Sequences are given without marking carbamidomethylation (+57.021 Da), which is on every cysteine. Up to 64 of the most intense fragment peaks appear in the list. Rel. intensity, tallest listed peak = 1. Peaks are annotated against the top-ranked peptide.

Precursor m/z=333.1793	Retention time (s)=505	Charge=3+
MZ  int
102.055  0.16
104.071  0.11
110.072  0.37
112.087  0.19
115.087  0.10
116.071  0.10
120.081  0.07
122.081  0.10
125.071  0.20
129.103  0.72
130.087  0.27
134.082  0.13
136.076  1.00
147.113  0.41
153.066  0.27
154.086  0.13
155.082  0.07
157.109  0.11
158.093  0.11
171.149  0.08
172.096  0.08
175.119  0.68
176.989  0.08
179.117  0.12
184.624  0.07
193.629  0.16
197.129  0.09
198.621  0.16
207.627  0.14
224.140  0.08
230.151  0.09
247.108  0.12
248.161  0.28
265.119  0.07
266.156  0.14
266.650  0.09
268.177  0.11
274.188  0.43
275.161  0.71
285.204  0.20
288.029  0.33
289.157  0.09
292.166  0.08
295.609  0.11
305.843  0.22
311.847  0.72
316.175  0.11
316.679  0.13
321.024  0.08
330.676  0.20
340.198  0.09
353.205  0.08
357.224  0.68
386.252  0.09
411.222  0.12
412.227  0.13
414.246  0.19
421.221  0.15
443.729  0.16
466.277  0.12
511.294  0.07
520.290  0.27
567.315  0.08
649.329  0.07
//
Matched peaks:
ion	m/z
immonium E	102.055
immonium R-NH3	112.087
immonium Y	136.076
y1-H2O	157.109
y1-NH3	158.093
y1	175.119
b3-H2O++	198.621
b3++	207.627
b2-NH3	268.177
y2	274.188
b2	285.204
b4++	289.157
p-CH4SO+++	311.847
y3-CH4SO	357.224
a3	386.252
b3	414.246
y3	421.221
y4-CH4SO	520.290
y5-CH4SO	649.329
Sequences that fit: {"RKEYM[+15.9949]VR": "high"}
Modifications: oxidation on M5
Theoretical neutral mass: 996.5175 Da
Precursor mass error: -1.4 ppm
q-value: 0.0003
Neutral mass: 996.516 Da
Stretches of unproven order: R1-K2

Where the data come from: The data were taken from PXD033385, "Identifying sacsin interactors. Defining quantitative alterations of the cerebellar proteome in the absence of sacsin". The study's record names Homo sapiens and Mus musculus. Conditions of this sample: strain: SH-SY5Y; material: SH-SY5Y cells differentiated into neurons; genotype: SACS knockout; treatment: anti-sacsin immunoprecipitation; extract: sacsin immunoprecipitation eluate; method: Q Exactive HF. Protein digestion was performed with trypsin. Which fragmentation method? HCD.